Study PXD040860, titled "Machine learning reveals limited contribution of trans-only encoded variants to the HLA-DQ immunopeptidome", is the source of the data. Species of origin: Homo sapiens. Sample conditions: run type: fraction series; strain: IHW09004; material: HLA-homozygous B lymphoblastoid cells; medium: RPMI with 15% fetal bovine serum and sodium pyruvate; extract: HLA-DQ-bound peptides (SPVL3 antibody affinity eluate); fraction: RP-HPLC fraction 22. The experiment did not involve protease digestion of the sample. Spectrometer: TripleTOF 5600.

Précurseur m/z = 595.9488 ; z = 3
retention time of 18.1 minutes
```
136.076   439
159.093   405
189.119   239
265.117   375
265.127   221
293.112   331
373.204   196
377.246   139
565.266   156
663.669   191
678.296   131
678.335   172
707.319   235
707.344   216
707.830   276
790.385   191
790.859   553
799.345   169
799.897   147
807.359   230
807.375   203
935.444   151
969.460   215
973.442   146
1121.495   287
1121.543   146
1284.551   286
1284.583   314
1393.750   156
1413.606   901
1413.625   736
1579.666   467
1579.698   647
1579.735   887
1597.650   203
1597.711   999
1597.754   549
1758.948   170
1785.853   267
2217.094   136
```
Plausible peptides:
1. YEWKPHGAWEEPSLG 0.90
Mods: none
Calculated mass: 1784.8158 Da
Error: +4.9 ppm
Intensity explained: 39%
Bond coverage: 5 of 14
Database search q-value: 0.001
Source protein: B-cell receptor CD22 (CD22, P20273)
Protein positions: 454-468
Species: Homo sapiens
Precursor neutral mass: 1784.825 Da
Order taken from the database: Y1-E2, W3-A8, W9-E10, P12-S13, L14-G15
Fragment assignments:
1597.71,b13
1413.63,b11
1579.70,b13-H2O
136.08,Y immonium
159.09,W immonium
265.12,a2
293.11,b2
1284.58,b10
707.32,b11²⁺
969.46,b8
373.20,y4
678.30,PHGAWE internal